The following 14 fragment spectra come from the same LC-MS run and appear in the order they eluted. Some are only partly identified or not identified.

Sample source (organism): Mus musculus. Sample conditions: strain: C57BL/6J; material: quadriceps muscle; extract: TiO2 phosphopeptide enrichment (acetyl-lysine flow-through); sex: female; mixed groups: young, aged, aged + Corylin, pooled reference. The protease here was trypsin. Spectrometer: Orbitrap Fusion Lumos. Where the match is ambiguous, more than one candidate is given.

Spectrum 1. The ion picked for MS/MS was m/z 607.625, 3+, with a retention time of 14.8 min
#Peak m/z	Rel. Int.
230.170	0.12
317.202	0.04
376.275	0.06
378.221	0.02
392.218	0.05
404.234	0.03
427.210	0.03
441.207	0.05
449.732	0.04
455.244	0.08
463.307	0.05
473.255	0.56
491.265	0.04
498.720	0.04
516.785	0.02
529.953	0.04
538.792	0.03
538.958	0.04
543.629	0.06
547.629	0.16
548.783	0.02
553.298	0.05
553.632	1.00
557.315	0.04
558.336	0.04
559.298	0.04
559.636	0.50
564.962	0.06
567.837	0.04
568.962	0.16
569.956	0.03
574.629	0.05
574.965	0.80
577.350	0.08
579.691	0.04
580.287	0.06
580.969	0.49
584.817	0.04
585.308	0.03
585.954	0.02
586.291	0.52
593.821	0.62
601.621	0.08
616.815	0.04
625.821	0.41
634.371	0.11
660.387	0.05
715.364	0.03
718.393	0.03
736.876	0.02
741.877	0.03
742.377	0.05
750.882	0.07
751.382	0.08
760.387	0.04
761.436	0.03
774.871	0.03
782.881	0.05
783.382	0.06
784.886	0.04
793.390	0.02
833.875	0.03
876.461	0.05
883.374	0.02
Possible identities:
  (+229.16)-SSS(+79.97)PGRDTM(+15.99)NSK(+229.16) - 0.98
Species: Mus musculus
Order not shown by the fragments: P4-G5, T8-M9
Peaks accounted for: 574.965 p-H3PO4+++ | 593.821 y9-CH4SO++ | 473.255 b3-H3PO4 | 586.291 p-CH4SO+++ | 625.821 y9++ | 230.170 tag ion | 601.621 p-H2O+++ | 577.350 y3 | 376.275 y1 | 463.307 y2 | 441.207 b6++ | 660.387 y4-CH4SO | 876.461 y6-CH4SO | 392.218 b6-H3PO4++ | 498.720 b7++ | 616.815 y9-H2O++ | 317.202 b1 | 449.732 b7-H3PO4++ | 761.436 y5-CH4SO | 404.234 b2 | 516.785 y7-CH4SO++ | 548.783 y7++

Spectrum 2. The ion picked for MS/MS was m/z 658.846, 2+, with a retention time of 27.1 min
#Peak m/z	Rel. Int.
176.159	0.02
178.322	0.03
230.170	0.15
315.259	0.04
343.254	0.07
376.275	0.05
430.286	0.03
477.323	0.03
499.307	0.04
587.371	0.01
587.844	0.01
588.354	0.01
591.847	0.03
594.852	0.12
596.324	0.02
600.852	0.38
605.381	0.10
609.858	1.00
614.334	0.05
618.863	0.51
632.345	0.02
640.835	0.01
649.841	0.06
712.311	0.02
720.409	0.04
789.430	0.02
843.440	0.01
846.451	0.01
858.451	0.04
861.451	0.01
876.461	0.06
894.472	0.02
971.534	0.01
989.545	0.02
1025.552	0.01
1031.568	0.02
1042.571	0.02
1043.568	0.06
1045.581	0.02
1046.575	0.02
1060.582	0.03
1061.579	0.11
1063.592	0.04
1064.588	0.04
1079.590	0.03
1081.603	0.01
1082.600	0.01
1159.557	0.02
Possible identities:
  (+229.16)-LSS(+79.97)DQTK(+229.16) - 0.98
Species: Mus musculus
Order not shown by the fragments: none
Peaks accounted for: 609.858 p-H3PO4++ | 230.170 tag ion | 605.381 y3 | 343.254 b1 | 649.841 p-H2O++ | 876.461 y6-H3PO4 | 376.275 y1 | 614.334 b4-H3PO4 | 315.259 a1 | 499.307 b3-H3PO4 | 720.409 y4 | 477.323 y2 | 430.286 b2 | 789.430 y5-H3PO4 | 712.311 b4 | 843.440 b6-H3PO4 | 588.354 y3-NH3 | 587.371 y3-H2O

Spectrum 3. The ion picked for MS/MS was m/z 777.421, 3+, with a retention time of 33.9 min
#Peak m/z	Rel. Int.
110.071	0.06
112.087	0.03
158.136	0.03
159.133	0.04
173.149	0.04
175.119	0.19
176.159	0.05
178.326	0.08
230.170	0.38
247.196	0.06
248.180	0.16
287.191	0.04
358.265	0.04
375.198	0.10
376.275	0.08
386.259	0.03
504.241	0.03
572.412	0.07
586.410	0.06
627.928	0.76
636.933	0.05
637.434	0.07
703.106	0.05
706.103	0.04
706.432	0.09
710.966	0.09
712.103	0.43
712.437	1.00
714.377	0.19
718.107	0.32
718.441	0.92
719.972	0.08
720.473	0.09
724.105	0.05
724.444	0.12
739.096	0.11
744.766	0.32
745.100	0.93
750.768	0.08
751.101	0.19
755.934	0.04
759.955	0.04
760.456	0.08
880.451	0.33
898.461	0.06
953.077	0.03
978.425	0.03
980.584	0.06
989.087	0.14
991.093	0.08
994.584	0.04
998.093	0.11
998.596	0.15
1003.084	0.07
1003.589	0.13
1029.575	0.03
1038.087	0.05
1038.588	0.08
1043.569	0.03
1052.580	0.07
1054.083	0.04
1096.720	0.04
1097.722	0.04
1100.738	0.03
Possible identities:
  (+229.16)-GVAK(+229.16)K(+229.16)T(+79.97)PS(+79.97)PIEAER - 0.99
Species: Mus musculus
Order not shown by the fragments: A3-K5, P7-S8, P9-I10, A12-E13
Peaks accounted for: 627.928 b6-H3PO4++ | 230.170 tag ion | 880.451 y8-H3PO4 | 744.766 p-H3PO4+++ | 175.119 y1 | 714.377 y6 | 375.198 y3 | 586.410 b5++ | 287.191 b1 | 358.265 a2 | 759.955 b8-H3PO4++ | 386.259 b2 | 112.087 imm. R-NH3 | 978.425 y8 | 1029.575 b13-H3PO4++ | 504.241 y4

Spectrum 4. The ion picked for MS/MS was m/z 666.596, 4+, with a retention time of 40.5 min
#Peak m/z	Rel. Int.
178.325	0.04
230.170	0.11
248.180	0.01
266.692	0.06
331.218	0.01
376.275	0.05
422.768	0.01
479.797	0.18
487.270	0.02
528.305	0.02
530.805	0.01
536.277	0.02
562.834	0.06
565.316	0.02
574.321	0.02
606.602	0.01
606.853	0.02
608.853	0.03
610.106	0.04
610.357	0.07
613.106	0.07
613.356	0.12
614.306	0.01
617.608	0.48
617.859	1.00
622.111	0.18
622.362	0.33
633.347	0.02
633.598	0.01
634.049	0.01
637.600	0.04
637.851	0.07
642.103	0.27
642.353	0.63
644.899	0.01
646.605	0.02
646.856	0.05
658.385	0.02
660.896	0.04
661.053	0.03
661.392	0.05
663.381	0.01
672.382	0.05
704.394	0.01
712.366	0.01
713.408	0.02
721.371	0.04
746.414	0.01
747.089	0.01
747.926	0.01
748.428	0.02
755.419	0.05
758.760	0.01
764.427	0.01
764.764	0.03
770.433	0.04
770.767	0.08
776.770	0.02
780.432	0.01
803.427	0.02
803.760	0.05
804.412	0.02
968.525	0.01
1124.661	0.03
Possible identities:
  (+229.16)-TS(+79.97)SK(+229.16)ESSPVPS(+79.97)PTLDRK(+229.16) - 0.60
  (+229.16)-TSS(+79.97)K(+229.16)ESSPVPS(+79.97)PTLDRK(+229.16) - 0.35
The fragments leave the site open.
Species: Mus musculus
Peaks accounted for, assuming the first: 642.353 p-H3PO4++++ 13C | 642.103 p-H3PO4++++ | 479.797 y6++ | 230.170 tag ion | 562.834 y8-H3PO4++ | 266.692 y2++ | 661.392 y10-H3PO4++ 13C | 376.275 y1 | 672.382 b9-H3PO4++ | 660.896 y10-H3PO4++ | 721.371 b9++ | 1124.661 y8-H3PO4 | 804.412 b11-H3PO4++ | 487.270 b3-H3PO4 | 748.428 y12-H3PO4++ 13C | 574.321 b7-H3PO4++ | 536.277 b5++ | 747.926 y12-H3PO4++ | 331.218 b1 | 614.306 b7-H2O++ | 712.366 b9-H2O++ | 530.805 b6-H3PO4++ | 422.768 b4-H3PO4++

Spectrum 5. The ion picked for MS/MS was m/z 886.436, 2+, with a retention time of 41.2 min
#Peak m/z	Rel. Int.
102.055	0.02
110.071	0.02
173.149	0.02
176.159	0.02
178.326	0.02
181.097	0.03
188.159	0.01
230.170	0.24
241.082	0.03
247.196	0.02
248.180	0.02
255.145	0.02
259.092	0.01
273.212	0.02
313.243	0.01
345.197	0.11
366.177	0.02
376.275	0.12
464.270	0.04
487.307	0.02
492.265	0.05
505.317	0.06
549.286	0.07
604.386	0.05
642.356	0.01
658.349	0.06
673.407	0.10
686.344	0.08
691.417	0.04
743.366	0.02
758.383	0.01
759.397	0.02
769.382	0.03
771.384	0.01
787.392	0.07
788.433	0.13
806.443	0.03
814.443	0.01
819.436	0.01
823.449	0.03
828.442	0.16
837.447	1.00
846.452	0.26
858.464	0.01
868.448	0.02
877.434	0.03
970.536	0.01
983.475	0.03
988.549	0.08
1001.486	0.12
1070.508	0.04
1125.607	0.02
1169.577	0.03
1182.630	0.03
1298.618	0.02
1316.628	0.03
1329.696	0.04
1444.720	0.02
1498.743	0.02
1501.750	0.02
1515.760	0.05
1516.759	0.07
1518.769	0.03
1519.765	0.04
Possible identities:
  (+229.16)-DFGHTVDS(+79.97)VEK(+229.16) - 0.99
Species: Mus musculus
Order not shown by the fragments: V6-D7
Peaks accounted for: 837.447 p-H3PO4++ | 230.170 tag ion | 788.433 y5-H3PO4 | 376.275 y1 | 1001.486 b7 | 345.197 b1 | 673.407 y4-H3PO4 | 686.344 b4 | 988.549 y7-H3PO4 | 549.286 b3 | 787.392 b5 | 505.317 y2 | 658.349 a4 | 604.386 y3 | 492.265 b2 | 1329.696 y10-H3PO4 | 1070.508 b8-H3PO4 | 464.270 a2 | 1169.577 b9-H3PO4 | 877.434 p-H2O++ | 769.382 b5-H2O | 1182.630 y9-H3PO4 | 983.475 b7-H2O | 1298.618 b10-H3PO4 | 1125.607 y8-H3PO4 | 759.397 a5 | 868.448 b6-H2O | 110.071 imm. H | 487.307 y2-H2O | 102.055 imm. E | 771.384 y4

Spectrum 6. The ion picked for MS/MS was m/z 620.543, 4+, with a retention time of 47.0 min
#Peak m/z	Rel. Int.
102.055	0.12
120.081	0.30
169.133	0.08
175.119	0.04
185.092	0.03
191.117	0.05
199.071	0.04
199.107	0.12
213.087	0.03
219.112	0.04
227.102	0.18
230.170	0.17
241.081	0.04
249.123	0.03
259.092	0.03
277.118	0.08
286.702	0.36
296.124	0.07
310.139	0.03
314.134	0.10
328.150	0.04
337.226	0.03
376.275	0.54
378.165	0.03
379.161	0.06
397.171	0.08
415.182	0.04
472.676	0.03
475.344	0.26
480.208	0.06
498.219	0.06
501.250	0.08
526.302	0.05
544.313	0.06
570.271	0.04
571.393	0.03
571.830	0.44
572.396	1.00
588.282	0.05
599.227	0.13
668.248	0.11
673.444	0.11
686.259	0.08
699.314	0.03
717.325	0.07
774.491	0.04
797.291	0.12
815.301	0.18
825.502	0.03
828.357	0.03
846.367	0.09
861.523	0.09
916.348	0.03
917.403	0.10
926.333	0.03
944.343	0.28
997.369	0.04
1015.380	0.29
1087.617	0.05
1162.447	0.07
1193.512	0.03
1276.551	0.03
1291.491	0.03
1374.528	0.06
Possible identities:
  (+229.16)-SS(+79.97)DSEEAFETPESTTPVK(+229.16) - 0.55
  (+229.16)-S(+79.97)SDSEEAFETPESTTPVK(+229.16) - 0.45
The fragments leave the site open.
Species: Mus musculus
Peaks accounted for, assuming the first: 572.396 y3 | 376.275 y1 | 286.702 y3++ | 120.081 imm. F | 1015.380 b7 | 944.343 b6 | 475.344 y2 | 227.102 int. PE | 815.301 b5 | 230.170 tag ion | 599.227 b3 | 797.291 b5-H2O | 102.055 imm. E | 199.107 int. TP | 673.444 y4 | 668.248 b4-H2O | 314.134 int. PES | 917.403 b7-H3PO4 | 846.367 b6-H3PO4 | 861.523 y6 | 686.259 b4 | 501.250 b3-H3PO4 | 277.118 int. FE | 1162.447 b8 | 717.325 b5-H3PO4 | 296.124 int. PES-H2O | 544.313 y8++ | 1374.528 b10-H2O | 588.282 b4-H3PO4 | 1087.617 y8 | 191.117 int. AF-CO | 774.491 y5 | 415.182 int. TPES | 241.081 int. EE-H2O | 328.150 int. ETP | 997.369 b7-H2O | 219.112 int. AF | 249.123 int. FE-CO | 310.139 int. ETP-H2O | 337.226 y4++ | 1291.491 b9 | 259.092 int. EE | 378.165 int. FET | 916.348 a6 | 926.333 b6-H2O | 1193.512 b9-H3PO4

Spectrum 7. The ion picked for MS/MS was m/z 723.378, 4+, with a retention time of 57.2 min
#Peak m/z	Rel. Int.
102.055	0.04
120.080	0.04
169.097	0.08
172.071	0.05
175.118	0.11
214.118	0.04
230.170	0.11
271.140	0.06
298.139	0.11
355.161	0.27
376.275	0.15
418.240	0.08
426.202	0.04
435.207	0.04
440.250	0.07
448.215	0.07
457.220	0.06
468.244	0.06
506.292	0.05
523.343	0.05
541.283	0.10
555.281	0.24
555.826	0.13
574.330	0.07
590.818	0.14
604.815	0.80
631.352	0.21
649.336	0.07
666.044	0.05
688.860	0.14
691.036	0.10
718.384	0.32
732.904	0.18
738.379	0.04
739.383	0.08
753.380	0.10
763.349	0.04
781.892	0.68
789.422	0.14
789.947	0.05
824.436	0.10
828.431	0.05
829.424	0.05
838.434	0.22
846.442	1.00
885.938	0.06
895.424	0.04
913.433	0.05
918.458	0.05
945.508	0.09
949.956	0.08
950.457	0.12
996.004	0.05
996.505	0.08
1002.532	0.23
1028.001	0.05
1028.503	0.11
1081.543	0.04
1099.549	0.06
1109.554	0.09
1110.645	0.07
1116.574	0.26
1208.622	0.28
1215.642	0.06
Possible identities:
  (+229.16)-ARSS(+79.97)TTPVVPAEGLVNGVGASGGVSGVR - 0.35
  (+229.16)-ARS(+79.97)STTPVVPAEGLVNGVGASGGVSGVR - 0.25
  (+229.16)-ARSSTT(+79.97)PVVPAEGLVNGVGASGGVSGVR - 0.25
  (+229.16)-ARSST(+79.97)TPVVPAEGLVNGVGASGGVSGVR - 0.10
The fragments leave the site open.
Peaks accounted for, assuming the first: 846.442 y10 | 604.815 b9++ | 781.892 b13++ | 718.384 y8 | 1208.622 b9 | 355.161 int. PAEG | 1116.574 y13 | 555.281 b8++ | 1002.532 y12 | 838.434 b14++ | 631.352 y7 | 732.904 b13-H3PO4++ | 789.422 y9 | 688.860 b11++ | 555.826 b9-H3PO4++ | 175.118 y1 | 230.170 tag ion | 298.139 int. PAE | 753.380 b12++ | 1109.554 b8 | 945.508 y11 | 169.097 int. PA | 418.240 y4 | 1110.645 b9-H3PO4 | 448.215 b6-H2O++ | 574.330 y6 | 468.244 int. PAEGL | 271.140 int. VNG | 1215.642 y14 | 457.220 b6++ | 1099.549 y13-NH3 | 172.071 int. NG | 828.431 y10-H2O | 913.433 b6 | 506.292 b8-H3PO4++ | 214.118 int. VN | 102.055 imm. E | 895.424 b6-H2O

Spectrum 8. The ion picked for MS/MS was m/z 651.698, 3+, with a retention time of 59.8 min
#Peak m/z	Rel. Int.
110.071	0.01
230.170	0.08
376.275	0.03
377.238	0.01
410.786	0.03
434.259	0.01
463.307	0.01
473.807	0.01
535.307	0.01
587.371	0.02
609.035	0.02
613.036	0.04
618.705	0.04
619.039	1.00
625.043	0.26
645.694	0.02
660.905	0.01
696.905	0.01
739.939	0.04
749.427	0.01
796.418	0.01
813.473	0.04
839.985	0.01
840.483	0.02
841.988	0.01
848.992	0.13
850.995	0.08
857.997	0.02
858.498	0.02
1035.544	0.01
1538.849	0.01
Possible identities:
  (+229.16)-FGTFGGLGS(+79.97)K(+229.16)SK(+229.16) - 0.99
Species: Mus musculus
Order not shown by the fragments: F4-G6, L7-S9
Peaks accounted for: 619.039 p-H3PO4+++ | 230.170 tag ion | 739.939 y11-H3PO4++ | 410.786 y3++ | 376.275 y1 | 587.371 y8-H3PO4++ | 645.694 p-H2O+++ | 377.238 b1 | 660.905 y9-H3PO4++ | 473.807 y5-H3PO4++ | 463.307 y2 | 796.418 b6 | 1035.544 b9-H3PO4 | 535.307 b3 | 696.905 b10-H3PO4++ | 434.259 b2

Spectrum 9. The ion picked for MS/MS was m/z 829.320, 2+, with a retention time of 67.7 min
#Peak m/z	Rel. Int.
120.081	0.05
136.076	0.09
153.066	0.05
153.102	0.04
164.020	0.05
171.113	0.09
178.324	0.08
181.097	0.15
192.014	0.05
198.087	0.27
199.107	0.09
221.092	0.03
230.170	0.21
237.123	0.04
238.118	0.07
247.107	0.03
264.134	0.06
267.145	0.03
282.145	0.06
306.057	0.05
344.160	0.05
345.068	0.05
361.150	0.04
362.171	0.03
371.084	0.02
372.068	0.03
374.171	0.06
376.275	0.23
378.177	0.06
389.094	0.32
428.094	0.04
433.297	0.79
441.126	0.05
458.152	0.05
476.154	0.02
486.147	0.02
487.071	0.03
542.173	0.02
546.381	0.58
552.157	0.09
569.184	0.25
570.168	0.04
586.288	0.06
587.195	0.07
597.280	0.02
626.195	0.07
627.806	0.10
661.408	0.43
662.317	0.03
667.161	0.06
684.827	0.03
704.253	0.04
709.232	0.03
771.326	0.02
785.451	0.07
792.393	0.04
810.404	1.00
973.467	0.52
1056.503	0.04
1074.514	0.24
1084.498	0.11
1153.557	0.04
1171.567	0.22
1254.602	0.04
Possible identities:
  (+42.01)-C(+45.99)NT(+79.97)PTYC(+45.99)DLGK(+229.16) - 0.99
Species: Mus musculus
Order not shown by the fragments: none
Peaks accounted for: 810.404 y5 | 433.297 y2 | 546.381 y3 | 973.467 y6 | 661.408 y4 | 389.094 b3-H3PO4 | 1074.514 y7 | 376.275 y1 | 1171.567 y8 | 230.170 tag ion | 181.097 int. PT-H2O | 627.806 y9-H3PO4++ | 199.107 int. PT | 171.113 int. LG | 136.076 imm. Y | 626.195 int. PTYC(+45.99)D | 587.195 b5-H3PO4 | 586.288 y8++ | 667.161 b5-H2O | 164.020 a1 | 344.160 int. PTY-H2O | 306.057 b2 | 192.014 b1 | 1153.557 y8-H2O | 428.094 int. YC(+45.99)D | 792.393 y5-H2O | 1056.503 y7-H2O | 1254.602 y9-H3PO4 | 487.071 b3 | 684.827 y10-H3PO4++ | 362.171 int. PTY | 486.147 b4-H3PO4

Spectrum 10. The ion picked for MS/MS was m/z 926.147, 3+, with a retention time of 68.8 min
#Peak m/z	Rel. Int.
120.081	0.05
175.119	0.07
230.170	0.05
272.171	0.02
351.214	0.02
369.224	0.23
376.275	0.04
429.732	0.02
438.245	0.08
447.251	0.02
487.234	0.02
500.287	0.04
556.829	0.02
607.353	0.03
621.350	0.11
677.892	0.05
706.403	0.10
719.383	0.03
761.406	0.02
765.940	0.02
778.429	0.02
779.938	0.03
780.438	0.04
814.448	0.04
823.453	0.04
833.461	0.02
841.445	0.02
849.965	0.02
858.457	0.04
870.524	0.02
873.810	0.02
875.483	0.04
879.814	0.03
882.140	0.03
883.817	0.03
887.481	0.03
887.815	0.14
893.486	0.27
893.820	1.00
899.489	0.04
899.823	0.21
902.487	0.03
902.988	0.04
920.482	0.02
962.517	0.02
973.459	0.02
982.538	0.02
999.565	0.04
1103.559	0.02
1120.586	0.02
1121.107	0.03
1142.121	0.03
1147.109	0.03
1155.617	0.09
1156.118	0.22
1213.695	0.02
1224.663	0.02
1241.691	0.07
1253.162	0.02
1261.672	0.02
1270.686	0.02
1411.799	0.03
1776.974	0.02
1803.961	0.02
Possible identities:
  (+229.16)-LRLEEELELGFSASPPSRS(+79.97)PPR - 0.98
Species: Mus musculus
Order not shown by the fragments: L1-E5, A13-S14, P15-R18
Peaks accounted for: 893.486 p-H3PO4+++ | 369.224 y3 | 1156.118 b19-H3PO4++ 13C | 621.350 b8++ | 706.403 b10++ | 1155.617 b19-H3PO4++ | 438.245 y4-H3PO4 | 175.119 y1 | 1241.691 b8 | 230.170 tag ion | 677.892 b9++ | 120.081 imm. F | 814.448 b12-H2O++ | 875.483 y8-H3PO4 | 823.453 b12++ | 780.438 b11++ 13C | 902.988 b14++ 13C | 500.287 b6++ | 999.565 b6 | 1411.799 b10 | 902.487 b14++ | 719.383 y14-H3PO4++ | 779.938 b11++ | 1121.107 b18++ | 982.538 b6-NH3 | 487.234 y8++ | 1213.695 a8 | 849.965 b13-H2O++ | 556.829 b7++ | 351.214 y3-H2O | 1224.663 b8-NH3 | 962.517 y9-H3PO4 | 1120.586 y11-H3PO4 | 1803.961 b14 | 973.459 y8 | 778.429 y7-H3PO4 | 272.171 y2 | 870.524 b5

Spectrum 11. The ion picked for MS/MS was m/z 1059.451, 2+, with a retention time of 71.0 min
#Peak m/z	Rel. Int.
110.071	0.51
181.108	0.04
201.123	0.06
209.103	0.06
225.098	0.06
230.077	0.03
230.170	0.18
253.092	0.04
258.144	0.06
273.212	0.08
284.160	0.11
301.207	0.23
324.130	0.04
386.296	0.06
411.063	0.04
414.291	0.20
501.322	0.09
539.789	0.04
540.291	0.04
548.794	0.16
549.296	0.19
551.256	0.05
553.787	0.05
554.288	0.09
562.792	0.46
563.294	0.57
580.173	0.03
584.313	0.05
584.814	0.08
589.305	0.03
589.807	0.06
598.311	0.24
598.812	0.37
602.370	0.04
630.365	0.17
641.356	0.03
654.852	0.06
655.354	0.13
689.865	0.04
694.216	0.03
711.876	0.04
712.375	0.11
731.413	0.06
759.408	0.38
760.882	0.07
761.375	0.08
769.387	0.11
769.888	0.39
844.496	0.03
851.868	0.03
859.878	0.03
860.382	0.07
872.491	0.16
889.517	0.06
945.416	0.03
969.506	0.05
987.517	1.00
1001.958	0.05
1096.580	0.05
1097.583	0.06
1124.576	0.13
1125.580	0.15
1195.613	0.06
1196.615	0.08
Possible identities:
  (+229.16)-AISEELDHALNDM(+15.99)TS(+79.97)M(+15.99) - 0.80
  (+229.16)-AISEELDHALNDM(+15.99)T(+79.97)SM(+15.99) - 0.15
The fragments leave the site open.
Species: Mus musculus
Peaks accounted for, assuming the first: 987.517 b7 | 563.294 b8++ 13C | 110.071 imm. H | 562.792 b8++ | 759.408 b5 | 598.311 b9++ | 301.207 b1 | 414.291 b2 | 230.170 tag ion | 630.365 b4 | 872.491 b6 | 1125.580 b8 13C | 1124.576 b8 | 769.387 b12++ | 501.322 b3 | 273.212 a1 | 1196.615 b9 13C | 386.296 a2 | 1195.613 b9 | 209.103 int. HA | 225.098 int. DH-CO | 1097.583 a8 13C | 201.123 int. IS | 731.413 a5 | 654.852 b10++ | 1096.580 a8 | 969.506 b7-H2O | 553.787 b8-H2O++ | 253.092 int. DH | 324.130 int. DHA | 181.108 int. HA-CO | 602.370 a4 | 711.876 b11++ | 230.077 int. ND | 589.305 b9-H2O++ | 844.496 a6

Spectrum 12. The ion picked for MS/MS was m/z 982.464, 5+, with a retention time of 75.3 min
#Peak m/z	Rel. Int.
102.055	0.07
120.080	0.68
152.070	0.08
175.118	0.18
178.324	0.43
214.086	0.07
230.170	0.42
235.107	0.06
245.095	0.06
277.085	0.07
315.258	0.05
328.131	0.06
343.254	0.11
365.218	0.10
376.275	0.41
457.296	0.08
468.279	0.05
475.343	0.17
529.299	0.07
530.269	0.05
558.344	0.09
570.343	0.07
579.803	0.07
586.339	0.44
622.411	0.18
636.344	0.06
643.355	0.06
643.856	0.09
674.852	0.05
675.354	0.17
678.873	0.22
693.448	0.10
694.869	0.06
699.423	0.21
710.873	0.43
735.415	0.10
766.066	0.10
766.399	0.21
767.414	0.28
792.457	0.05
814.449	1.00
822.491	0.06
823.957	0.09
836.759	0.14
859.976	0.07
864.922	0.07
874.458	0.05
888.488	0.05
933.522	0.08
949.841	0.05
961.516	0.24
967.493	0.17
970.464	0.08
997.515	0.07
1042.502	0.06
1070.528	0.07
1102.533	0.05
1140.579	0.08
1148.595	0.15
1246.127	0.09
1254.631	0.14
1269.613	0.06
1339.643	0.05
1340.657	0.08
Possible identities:
  (+229.16)-LNEIDFYEAFMEEPMTIPDK(+229.16)PNS(+79.97)EEEIVSFVEEHRR - 0.90
Species: Mus musculus
Order not shown by the fragments: Y7-E26, S29-E33, H34-R35
Peaks accounted for: 814.449 b5 | 120.080 imm. F | 586.339 b3 | 230.170 tag ion | 961.516 b6 | 699.423 b4 | 175.118 y1 | 1148.595 y17-H3PO4++ | 1254.631 y19-H3PO4++ | 343.254 b1 | 558.344 a3 | 457.296 b2 | 1140.579 y9-H2O | 933.522 a6 | 102.055 imm. E | 570.343 int. PDK(+229.16) | 579.803 y9++ | 1042.502 y8-NH3 | 636.344 y10++ | 468.279 y3 | 530.269 y8++ | 315.258 a1

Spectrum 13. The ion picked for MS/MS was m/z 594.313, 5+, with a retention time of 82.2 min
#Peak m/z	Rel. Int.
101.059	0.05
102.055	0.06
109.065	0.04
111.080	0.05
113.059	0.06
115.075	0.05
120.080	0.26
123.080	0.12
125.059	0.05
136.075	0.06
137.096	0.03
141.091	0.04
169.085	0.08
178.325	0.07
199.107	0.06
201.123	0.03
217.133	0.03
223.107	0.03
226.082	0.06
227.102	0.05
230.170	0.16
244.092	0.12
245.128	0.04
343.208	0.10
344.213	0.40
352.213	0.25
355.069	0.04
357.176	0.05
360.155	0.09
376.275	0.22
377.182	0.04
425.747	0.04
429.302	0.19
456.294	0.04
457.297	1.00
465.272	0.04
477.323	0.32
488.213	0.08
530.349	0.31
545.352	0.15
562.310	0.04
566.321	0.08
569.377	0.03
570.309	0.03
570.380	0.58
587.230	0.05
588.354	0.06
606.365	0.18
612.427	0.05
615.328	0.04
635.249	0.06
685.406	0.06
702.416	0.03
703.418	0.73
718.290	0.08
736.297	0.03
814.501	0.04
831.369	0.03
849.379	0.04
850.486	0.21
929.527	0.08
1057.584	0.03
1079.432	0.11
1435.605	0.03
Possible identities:
  (+229.16)-NIIPFDQM(+15.99)TIDDLNEIFPETK(+229.16) - 0.99
Species: Mus musculus
Order not shown by the fragments: P4-F5, M8-I16
Peaks accounted for: 457.297 b2 | 703.418 y4 | 570.380 b3 | 344.213 b1 | 477.323 y2 | 120.080 imm. F | 352.213 y4++ | 376.275 y1 | 850.486 y5 | 429.302 a2 | 606.365 y3 | 230.170 tag ion | 244.092 int. DQ | 343.208 y4-H2O++ | 360.155 int. PFD | 488.213 int. PFDQ | 929.527 b6 | 199.107 int. PE-CO | 685.406 y4-H2O | 102.055 imm. E | 588.354 y3-H2O | 635.249 int. PFDQM(+15.99) | 227.102 int. PE | 357.176 int. LNE | 425.747 y5++ | 245.128 int. PF | 814.501 b5 | 217.133 int. PF-CO | 1057.584 b7 | 736.297 int. PFDQM(+15.99)T

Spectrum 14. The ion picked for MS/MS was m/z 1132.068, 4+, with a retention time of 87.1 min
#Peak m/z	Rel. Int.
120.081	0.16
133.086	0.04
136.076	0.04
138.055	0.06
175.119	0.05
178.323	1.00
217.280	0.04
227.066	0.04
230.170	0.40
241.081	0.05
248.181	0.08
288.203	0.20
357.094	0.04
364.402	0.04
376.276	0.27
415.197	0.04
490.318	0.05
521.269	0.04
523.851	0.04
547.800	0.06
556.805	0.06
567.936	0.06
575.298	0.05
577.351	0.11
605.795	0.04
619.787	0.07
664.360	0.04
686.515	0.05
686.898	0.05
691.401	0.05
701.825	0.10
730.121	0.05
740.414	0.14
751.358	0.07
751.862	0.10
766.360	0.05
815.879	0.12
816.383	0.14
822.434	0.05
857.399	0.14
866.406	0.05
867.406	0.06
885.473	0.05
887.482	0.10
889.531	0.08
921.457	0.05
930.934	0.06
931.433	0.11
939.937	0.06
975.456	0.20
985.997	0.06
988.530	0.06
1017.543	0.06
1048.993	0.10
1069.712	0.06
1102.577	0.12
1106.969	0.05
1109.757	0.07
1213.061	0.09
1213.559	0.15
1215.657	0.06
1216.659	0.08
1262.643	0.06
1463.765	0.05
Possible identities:
  (+229.16)-PEEVHHGEEEVETFAFQAEIAQLM(+15.99)SLIINTFYSNK(+229.16) - 0.90
Species: Mus musculus
Order not shown by the fragments: P1-E3, V4-E10, Q17-E19, I20-I27
Peaks accounted for: 230.170 tag ion | 376.276 y1 | 975.456 b15++ | 120.081 imm. F | 1213.559 b19++ 13C | 857.399 b13-H2O++ | 816.383 b12++ 13C | 740.414 y4 | 1102.577 y7 | 815.879 b12++ | 931.433 b14-H2O++ 13C | 577.351 y3 | 887.482 y5 | 751.862 b11++ 13C | 701.825 b10++ | 1048.993 b16++ | 1213.061 b19++ | 1216.659 y8 13C | 751.358 b11++ | 930.934 b14-H2O++ | 939.937 b14++ | 988.530 y6 | 1215.657 y8 | 985.997 y32++++ | 866.406 b13++ | 490.318 y2 | 136.076 imm. Y